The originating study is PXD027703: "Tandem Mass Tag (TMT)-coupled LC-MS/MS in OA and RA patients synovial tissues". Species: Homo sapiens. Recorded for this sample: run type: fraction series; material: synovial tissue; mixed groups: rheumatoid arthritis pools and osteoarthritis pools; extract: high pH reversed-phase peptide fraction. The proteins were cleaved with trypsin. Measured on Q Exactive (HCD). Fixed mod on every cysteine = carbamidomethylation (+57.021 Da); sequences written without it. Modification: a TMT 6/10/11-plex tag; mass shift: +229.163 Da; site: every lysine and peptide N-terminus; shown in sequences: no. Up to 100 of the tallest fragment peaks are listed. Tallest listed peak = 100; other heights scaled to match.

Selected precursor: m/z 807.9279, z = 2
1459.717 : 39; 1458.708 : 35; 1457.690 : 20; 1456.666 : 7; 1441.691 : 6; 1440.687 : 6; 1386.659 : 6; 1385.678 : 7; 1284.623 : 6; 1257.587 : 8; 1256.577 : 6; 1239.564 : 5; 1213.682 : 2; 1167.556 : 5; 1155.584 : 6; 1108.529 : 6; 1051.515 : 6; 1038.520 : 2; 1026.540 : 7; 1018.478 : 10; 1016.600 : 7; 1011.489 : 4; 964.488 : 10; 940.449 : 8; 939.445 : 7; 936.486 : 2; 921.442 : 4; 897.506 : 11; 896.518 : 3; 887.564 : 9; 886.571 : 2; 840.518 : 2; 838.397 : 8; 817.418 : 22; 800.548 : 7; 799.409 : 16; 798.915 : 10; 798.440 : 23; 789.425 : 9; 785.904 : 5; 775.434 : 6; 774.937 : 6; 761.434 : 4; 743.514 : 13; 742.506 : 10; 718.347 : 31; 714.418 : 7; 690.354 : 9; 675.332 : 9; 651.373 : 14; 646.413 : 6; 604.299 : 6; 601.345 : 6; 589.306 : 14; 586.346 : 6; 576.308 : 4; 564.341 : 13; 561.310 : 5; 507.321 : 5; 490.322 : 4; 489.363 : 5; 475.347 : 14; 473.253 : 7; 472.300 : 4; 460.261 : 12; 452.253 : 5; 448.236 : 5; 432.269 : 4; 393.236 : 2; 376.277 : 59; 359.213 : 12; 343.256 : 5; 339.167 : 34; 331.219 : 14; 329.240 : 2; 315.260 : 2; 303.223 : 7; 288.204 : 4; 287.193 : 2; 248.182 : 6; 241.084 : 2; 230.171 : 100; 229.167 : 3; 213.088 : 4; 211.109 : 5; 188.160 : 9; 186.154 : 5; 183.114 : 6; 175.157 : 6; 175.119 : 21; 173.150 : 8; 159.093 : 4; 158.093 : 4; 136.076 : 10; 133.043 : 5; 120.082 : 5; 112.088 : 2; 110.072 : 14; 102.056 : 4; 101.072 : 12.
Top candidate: TEEEVFSGMK (near certain, 99%)
Modifications: only the fixed ones
Calculated monoisotopic mass: 1613.8377 Da
Precursor error: +2.2 ppm
Share of listed intensity explained: 44%
Bond coverage: 9 of 9
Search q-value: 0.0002
From protein: Versican core protein (VCAN, P13611)
Position in protein: 716-725
Organism: Homo sapiens
Stretches of unproven order: none
Ion assignments: 230.171 [tag ion] | 376.277 [y1] | 718.347 [b4] | 798.440 [y5] | 817.418 [b5] | 799.409 [precursor-NH3²⁺] | 651.373 [y4] | 331.219 [b1] | 589.306 [b3] | 564.341 [y3] | 460.261 [b2] | 897.506 [y6] | 964.488 [b6] | 798.915 [precursor-H2O²⁺] | 789.425 [a5] | 690.354 [a4] | 303.223 [a1] | 1026.540 [y7] | 1108.529 [b8] | 1051.515 [b7] | 1284.623 [y9] | 1155.584 [y8] | 1239.564 [b9] | 507.321 [y2] | 561.310 [a3] | 120.082 [immonium F] | 432.269 [a2] | 102.056 [immonium E] | 936.486 [a6]